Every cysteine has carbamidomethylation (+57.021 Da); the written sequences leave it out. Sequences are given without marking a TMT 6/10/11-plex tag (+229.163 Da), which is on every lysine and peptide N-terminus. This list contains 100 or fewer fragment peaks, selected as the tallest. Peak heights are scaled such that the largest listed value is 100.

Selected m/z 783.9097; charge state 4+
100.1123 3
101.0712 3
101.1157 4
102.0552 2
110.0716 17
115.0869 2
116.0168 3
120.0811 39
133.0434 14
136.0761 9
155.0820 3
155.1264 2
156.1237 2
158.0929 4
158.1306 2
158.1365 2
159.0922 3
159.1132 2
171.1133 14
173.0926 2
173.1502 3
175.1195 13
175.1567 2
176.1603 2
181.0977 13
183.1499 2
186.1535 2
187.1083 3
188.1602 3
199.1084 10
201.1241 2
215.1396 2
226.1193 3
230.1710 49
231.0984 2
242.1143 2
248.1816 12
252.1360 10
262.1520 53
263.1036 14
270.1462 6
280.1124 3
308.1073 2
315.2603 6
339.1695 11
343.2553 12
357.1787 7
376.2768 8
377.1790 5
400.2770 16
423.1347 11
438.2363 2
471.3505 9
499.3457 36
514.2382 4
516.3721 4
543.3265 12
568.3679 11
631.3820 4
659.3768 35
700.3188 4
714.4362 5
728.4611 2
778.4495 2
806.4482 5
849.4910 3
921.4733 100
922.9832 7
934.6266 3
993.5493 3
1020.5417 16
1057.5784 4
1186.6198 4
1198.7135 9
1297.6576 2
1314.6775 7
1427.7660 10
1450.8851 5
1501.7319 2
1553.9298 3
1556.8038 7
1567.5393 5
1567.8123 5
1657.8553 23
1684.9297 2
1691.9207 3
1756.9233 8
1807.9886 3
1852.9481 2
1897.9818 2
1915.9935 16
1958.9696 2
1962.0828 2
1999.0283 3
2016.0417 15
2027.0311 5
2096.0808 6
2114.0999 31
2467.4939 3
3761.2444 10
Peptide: LGVCFDVPTASVTEIQEKWHDSR
Confidence in the match: 99%
PTMs: only the fixed ones | Molecular formula: C133[13C]8H220N34[15N]2O42S | Backbone bonds with an ion: 20 of 22 | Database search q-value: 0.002 | From protein: Nucleolar RNA helicase 2 (DDX21, Q9NR30) | Location: 679-701 | Organism: Homo sapiens | Neutral mass: 3131.610 Da
Fragment matches:
m/z 921.4733: b6
m/z 262.1520: y2
m/z 230.1710: cleaved tag
m/z 120.0811: F immonium
m/z 499.3457: b3
m/z 659.3768: b4
m/z 1657.8553: y11
m/z 110.0716: H immonium
m/z 400.2770: b2
m/z 1020.5417: b7
m/z 2016.0417: y15
m/z 133.0434: C(cam) immonium
m/z 263.1036: internal FD
m/z 171.1133: internal PT-CO
m/z 175.1195: y1
m/z 181.0977: internal PT-H2O
m/z 343.2553: b1
m/z 423.1347: internal CFD
m/z 199.1084: internal PT
m/z 252.1360: internal PTA-H2O
m/z 1427.7660: y9
m/z 471.3505: a3
m/z 1756.9233: y12
m/z 357.1787: internal PTAS
m/z 1556.8038: y10
m/z 1314.6775: y8
m/z 315.2603: a1
m/z 2096.0808: y16-NH3
m/z 270.1462: internal PTA
m/z 806.4482: b5
m/z 377.1790: y3
m/z 631.3820: a4
m/z 514.2382: y4
m/z 700.3188: y5
m/z 1057.5784: y6
m/z 1186.6198: y7
m/z 158.0929: y1-NH3
m/z 187.1083: internal SV
m/z 159.0922: W immonium
m/z 280.1124: internal CF-CO
m/z 1999.0283: y15-NH3
m/z 155.0820: internal TA-H2O
m/z 101.0712: Q immonium
m/z 308.1073: internal CF
m/z 159.1132: internal SV-CO
m/z 1297.6576: y8-NH3
m/z 102.0552: E immonium
m/z 778.4495: a5
m/z 173.0926: internal TA
m/z 1897.9818: y14-NH3
m/z 201.1241: internal VT
m/z 231.0984: internal TE

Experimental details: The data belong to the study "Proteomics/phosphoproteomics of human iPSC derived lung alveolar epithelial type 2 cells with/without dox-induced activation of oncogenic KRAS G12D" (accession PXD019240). The specimen is from Homo sapiens. Recorded for this sample: strain: iPSC line with NKX2-1 GFP and SFTPC tdTomato reporters; material: iPSC-derived alveolar epithelial type 2 cells; genotype: doxycycline-inducible KRAS G12D in AAVS1; extract: whole proteome; tmt mix: doxycycline vs vehicle. The digestion used trypsin. The instrument used was Q Exactive HF-X. These are deconvoluted peaks, so an ion of higher charge, the precursor included, can appear at its 1+ m/z.